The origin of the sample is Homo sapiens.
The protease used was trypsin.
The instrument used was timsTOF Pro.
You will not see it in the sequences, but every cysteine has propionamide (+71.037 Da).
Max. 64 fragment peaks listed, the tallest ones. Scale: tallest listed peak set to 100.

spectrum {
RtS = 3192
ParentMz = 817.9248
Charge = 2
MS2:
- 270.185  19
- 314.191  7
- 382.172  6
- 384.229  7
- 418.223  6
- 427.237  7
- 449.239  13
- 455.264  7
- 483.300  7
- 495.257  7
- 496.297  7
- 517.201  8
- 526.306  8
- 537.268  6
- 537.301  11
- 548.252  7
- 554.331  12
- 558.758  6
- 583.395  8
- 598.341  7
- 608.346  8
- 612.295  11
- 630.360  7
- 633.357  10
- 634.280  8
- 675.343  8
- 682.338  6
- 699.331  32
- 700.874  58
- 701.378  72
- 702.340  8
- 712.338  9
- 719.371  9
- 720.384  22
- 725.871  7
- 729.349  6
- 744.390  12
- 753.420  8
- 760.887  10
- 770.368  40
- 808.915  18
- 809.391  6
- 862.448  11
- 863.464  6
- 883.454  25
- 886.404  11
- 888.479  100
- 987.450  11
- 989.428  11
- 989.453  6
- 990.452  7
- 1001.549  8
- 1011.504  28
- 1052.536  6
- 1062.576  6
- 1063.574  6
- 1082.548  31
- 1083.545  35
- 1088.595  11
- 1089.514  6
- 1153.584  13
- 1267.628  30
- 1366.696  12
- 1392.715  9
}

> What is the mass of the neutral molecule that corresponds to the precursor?
From (m/z − 1.00728) × 2 we get 1633.835 Da.

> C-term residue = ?
Residue: arginine (R).

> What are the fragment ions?
496.297  y_4
633.357  y_5
634.280  b_6
700.874  y_13++
701.378  y_13++ isotope
720.384  y_6
729.349  b_7-H2O
744.390  y_14++
808.915  parent-H2O++
888.479  y_8
1001.549  y_9
1088.595  y_10

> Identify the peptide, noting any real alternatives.
FSPSQSLPASHAHLR [99%]

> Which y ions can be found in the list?
y4, y5, y6, y8, y9, y10, y13 and y14.

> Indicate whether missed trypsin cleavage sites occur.
Zero.